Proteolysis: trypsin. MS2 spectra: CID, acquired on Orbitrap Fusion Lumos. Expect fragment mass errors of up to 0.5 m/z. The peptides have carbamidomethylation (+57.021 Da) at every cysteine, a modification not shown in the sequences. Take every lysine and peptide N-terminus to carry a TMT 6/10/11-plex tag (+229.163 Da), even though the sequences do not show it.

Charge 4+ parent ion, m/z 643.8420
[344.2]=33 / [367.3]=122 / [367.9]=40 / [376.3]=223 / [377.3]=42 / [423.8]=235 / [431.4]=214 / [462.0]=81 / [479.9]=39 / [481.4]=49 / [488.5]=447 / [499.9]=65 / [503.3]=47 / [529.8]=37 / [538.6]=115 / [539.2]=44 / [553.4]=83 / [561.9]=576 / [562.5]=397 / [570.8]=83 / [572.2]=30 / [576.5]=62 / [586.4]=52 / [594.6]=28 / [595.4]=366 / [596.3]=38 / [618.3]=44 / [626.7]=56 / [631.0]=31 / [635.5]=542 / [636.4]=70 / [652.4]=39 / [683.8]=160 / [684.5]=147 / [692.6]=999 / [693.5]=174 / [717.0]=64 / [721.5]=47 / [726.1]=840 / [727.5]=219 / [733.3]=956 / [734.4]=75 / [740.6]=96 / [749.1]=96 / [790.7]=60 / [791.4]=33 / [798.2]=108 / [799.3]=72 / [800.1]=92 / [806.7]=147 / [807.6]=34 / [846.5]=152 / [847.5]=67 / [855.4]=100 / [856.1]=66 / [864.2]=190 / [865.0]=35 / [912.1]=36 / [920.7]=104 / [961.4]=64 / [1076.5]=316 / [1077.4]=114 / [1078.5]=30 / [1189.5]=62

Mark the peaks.
| m/z | ion |
|---|---|
| 376.3 | y1 |
| 431.4 | y3^2+ |
| 488.5 | y4^2+ |
| 561.9 | y5^2+ |
| 635.5 | y6^2+ |
| 692.6 | y7^2+ |
| 749.1 | y8^2+ |
| 806.7 | y9^2+ |
| 864.2 | y10^2+ |
| 503.3 | b3 |
| 618.3 | b4 |
| 733.3 | b5 |
| 846.5 | b6 |
| 423.8 | b6^2+ |
| 961.4 | b7 |
| 1076.5 | b8 |
| 1189.5 | b9 |
| 595.4 | b9^2+ |
| 726.1 | b11^2+ |
| 529.8 | b8-H2O^2+ |
| 586.4 | b9-H2O^2+ |
| 717.0 | b11-H2O^2+ |
| 367.3 | y2^2+ or b5^2+ |
| 920.7 | y11^2+ or b14^2+ |
| 377.3 | y1 13C |
| 734.4 | b5 13C |
| 1077.4 | b8 13C |

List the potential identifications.
#1 DASDDLDDLNFFNQKK, 99%

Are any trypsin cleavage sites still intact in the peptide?
The number of missed sites is 1: after K15.

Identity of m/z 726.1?
Peak at m/z 726.1, assigned b11^2+: the first 11 residues (DASDDLDDLNF), charge 2+.

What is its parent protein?
Eukaryotic translation initiation factor 2 subunit 2 (EIF2S2, P20042), residues 65 to 80.